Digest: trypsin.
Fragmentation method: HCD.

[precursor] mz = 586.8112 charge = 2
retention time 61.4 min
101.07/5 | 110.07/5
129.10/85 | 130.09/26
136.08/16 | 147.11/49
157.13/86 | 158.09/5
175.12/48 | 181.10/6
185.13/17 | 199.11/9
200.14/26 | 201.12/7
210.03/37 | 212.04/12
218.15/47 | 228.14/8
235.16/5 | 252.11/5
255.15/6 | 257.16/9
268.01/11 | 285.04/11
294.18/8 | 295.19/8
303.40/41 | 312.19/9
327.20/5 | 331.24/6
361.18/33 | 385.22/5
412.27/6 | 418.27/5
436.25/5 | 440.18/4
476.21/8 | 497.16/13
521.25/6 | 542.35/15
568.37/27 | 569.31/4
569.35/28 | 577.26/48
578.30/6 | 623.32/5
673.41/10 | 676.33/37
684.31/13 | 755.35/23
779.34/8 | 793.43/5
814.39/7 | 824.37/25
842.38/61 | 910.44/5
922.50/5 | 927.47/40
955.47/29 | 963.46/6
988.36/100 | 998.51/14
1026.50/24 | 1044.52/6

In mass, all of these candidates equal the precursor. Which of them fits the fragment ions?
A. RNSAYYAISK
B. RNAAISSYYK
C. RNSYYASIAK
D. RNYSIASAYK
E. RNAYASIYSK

Option C: RNSYYASIAK.

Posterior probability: 0.99
Ions assigned:
m/z 129.10: y1-H2O
m/z 130.09: y1-NH3
m/z 136.08: immonium Y
m/z 147.11: y1
m/z 200.14: y2-H2O
m/z 201.12: y2-NH3
m/z 218.15: y2
m/z 331.24: y3
m/z 418.27: y4
m/z 521.25: b4
m/z 684.31: b5
m/z 755.35: b6
m/z 814.39: a7
m/z 824.37: b7-H2O
m/z 842.38: b7
m/z 927.47: a8
m/z 955.47: b8
m/z 998.51: a9
m/z 1026.50: b9